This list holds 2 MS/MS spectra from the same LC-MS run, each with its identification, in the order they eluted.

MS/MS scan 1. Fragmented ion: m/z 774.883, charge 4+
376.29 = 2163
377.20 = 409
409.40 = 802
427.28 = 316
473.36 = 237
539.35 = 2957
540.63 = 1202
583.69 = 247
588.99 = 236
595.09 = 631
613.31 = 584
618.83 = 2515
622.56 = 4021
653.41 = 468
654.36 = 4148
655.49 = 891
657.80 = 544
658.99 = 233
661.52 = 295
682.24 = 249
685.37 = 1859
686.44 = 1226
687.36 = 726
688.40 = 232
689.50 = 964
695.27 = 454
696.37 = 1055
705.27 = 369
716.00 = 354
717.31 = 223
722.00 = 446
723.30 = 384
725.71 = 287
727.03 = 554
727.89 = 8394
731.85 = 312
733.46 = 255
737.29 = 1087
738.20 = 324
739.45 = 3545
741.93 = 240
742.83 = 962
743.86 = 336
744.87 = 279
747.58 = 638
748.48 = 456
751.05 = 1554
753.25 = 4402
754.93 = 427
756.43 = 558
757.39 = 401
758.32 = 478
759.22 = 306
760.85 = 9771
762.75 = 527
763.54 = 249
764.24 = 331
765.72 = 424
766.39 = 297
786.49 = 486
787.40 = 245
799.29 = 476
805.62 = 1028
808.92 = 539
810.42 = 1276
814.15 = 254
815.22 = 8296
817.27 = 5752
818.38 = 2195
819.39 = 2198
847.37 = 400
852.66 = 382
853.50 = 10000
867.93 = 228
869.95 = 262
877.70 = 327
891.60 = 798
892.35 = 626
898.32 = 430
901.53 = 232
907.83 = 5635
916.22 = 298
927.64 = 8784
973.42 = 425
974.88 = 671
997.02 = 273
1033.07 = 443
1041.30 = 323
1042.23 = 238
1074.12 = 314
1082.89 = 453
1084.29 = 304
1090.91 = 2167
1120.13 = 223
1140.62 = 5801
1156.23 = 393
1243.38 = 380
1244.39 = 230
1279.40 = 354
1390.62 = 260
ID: (tmt)-K(tmt)RDQEEEMDYAPDDVYDYK(tmt)
Confidence: 0.99
Competing matches: none in contention
Residues whose order the peaks leave open: K1-D3, Q4-M8, Y10-A11, P12-D13
Peak labels: 376.29: y1, 377.20: y1 isotope, 409.40: y4++, 539.35: y2, 540.63: b9+++, 618.83: b11+++, 622.56: y8++ or b6++, 654.36: y3, 655.49: y3 isotope, 689.50: b13+++, 727.89: b14+++, 739.45: y10++, 753.25: b8++, 760.85: b15+++, 810.42: b9++, 815.22: b16+++, 817.27: y4, 818.38: y4 isotope, 853.50: b17+++ or y12-H2O++, 907.83: b18+++, 927.64: b11++, 1090.91: b14++, 1120.13: y16++, 1140.62: b15++

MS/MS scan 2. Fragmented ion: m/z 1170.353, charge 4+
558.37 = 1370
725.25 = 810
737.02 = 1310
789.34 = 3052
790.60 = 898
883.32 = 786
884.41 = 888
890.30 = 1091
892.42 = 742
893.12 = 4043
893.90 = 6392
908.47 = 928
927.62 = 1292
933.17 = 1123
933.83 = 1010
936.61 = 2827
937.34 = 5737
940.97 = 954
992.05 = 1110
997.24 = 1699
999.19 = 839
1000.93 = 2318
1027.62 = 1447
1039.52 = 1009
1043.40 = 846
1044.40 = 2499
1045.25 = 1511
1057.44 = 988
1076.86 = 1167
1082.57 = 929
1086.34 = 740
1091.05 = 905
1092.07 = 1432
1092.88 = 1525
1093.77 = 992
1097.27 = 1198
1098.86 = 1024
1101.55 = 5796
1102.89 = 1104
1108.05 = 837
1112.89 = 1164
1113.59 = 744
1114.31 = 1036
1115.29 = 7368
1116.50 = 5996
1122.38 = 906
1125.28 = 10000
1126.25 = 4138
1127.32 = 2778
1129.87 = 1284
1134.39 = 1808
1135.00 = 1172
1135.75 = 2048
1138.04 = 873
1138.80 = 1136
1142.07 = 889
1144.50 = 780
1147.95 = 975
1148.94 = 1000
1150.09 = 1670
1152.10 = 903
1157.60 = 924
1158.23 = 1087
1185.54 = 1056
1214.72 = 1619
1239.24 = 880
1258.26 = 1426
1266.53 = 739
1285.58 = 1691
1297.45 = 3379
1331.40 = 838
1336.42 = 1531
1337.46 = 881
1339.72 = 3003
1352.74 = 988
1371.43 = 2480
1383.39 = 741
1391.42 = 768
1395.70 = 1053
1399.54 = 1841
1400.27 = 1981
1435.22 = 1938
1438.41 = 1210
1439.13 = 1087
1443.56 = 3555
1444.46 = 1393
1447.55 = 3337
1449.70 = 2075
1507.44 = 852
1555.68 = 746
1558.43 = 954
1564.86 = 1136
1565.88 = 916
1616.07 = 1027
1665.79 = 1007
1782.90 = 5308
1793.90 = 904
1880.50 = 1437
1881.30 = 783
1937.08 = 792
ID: (tmt)-FYSQQNQPNLDTQSGPESLLNSQSPESK(tmt)PQTPSQTK(tmt)
Confidence: 0.99
Competing matches: none in contention
Residues whose order the peaks leave open: F1-Q5, P8-N9, D11-T12, P16-E17, P25-K28, P29-Q30, P32-K36
Peak labels: 558.37: y8++, 737.02: y9++ or b4-H2O, 789.34: y5, 883.32: b5, 890.30: y6, 937.34: y13++, 997.24: b6, 1000.93: y14++, 1044.40: y15++, 1101.55: y16++, 1115.29: y8, 1125.28: b7, 1126.25: b7 isotope, 1158.23: y17++, 1214.72: y18++, 1239.24: b20++, 1258.26: y19++, 1336.42: b9, 1337.46: b9 isotope, 1339.72: b22++, 1371.43: y21++, 1391.42: y22-NH3++, 1399.54: y22++, 1443.56: y23++, 1447.55: b24++, 1449.70: b10, 1507.44: y24++, 1665.79: b12, 1793.90: b13

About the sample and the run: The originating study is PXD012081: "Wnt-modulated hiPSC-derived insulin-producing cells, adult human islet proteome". In terms of species, the sample is from Homo sapiens. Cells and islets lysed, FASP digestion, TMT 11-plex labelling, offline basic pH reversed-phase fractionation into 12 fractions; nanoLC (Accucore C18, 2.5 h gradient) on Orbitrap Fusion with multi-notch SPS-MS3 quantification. Proteins were digested with trypsin. MS/MS on Orbitrap Fusion, fragmentation by CID. Expect fragment mass errors of up to 0.5 m/z.